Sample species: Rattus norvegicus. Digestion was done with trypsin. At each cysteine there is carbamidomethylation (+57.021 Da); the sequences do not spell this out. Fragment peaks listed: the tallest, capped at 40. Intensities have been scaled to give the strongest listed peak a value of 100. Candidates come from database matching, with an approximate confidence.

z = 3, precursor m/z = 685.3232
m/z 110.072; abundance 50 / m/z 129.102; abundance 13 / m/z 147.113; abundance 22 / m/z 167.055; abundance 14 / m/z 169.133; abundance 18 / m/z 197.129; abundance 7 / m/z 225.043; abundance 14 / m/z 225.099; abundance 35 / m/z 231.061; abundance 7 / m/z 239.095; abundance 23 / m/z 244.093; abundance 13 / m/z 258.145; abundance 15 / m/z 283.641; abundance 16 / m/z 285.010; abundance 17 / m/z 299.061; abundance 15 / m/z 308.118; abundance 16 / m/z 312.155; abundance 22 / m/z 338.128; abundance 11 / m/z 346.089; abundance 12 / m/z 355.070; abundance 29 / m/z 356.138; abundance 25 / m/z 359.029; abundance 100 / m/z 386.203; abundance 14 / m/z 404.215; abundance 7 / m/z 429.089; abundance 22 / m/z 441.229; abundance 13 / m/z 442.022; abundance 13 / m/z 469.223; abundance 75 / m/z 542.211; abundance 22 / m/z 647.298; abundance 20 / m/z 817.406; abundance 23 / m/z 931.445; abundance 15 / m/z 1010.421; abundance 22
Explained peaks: 110.072 (imm. H); 129.102 (y1-H2O); 147.113 (y1); 169.133 (internal PV-CO); 197.129 (internal PV); 225.099 (b2); 231.061 (internal DD); 244.093 (internal NE); 258.145 (y2-NH3); 283.641 (b5^2); 312.155 (internal PVD); 338.128 (b3-H2O); 346.089 (internal DDD); 356.138 (b3); 386.203 (y3-H2O); 404.215 (y3); 441.229 (a4); 469.223 (b4); 542.211 (internal PVDDD); 647.298 (y5); 817.406 (y7); 931.445 (y8); 1010.421 (b9)
Best match: HSMLPVDDDINGLNEEQK
Chance of being right: 0.99
Modified residues: none
Theoretical neutral mass: 2052.9422 Da
Share of listed intensity explained: 65%
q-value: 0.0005
Source protein: Isovaleryl-CoA dehydrogenase, mitochondrial (Ivd, P12007)
Position in protein: 31-48
Residues the ladder does not order: H1-S2, V6-D9, G12-L13, N14-E15, E16-Q17